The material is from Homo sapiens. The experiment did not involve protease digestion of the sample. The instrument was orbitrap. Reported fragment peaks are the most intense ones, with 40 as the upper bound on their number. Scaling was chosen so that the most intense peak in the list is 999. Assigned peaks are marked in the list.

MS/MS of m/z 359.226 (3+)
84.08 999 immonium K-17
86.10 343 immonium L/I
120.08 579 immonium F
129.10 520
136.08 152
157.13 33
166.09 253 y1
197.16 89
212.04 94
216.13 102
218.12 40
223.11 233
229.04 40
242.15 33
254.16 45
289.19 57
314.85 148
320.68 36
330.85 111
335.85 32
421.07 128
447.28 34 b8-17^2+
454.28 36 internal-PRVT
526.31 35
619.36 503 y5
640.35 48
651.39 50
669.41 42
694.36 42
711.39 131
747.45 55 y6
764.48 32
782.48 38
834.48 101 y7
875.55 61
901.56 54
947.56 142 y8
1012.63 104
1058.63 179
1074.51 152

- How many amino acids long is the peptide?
  9 residues.

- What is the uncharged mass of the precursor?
  Subtract 1.00728 from the m/z and multiply the result by 3: 1074.656 Da.

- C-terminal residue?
  Phenylalanine, symbol F.

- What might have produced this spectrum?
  {"KLSKPRVTF": 0.99}